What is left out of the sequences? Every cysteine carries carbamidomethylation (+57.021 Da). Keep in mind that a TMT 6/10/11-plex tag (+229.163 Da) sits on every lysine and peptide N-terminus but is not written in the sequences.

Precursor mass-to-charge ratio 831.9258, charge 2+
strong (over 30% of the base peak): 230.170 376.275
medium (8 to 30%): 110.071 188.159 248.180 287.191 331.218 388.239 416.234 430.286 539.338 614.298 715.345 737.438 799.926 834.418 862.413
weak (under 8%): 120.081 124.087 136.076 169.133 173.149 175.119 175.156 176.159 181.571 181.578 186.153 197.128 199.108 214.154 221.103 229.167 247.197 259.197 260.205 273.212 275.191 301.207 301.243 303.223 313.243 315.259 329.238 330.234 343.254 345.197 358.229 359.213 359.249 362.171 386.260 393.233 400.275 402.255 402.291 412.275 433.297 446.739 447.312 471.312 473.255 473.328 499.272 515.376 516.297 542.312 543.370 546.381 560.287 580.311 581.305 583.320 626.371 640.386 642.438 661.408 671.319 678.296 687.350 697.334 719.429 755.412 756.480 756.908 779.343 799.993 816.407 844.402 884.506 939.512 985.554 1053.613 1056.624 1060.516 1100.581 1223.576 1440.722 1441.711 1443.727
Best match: unassigned

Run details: Sampled organism(s): Mus musculus. Recorded for this sample: strain: C57BL/6J background; material: hippocampus; time: postnatal day 20; extract: total proteome (phospho-enrichment flow-through), high-pH reversed-phase fraction; tmt mix: 5 control and 5 Ndr1/2 double knockout hippocampi; fraction: high-pH fraction 4. Peptides were produced with trypsin as the protease. Instrument: Orbitrap Eclipse, HCD.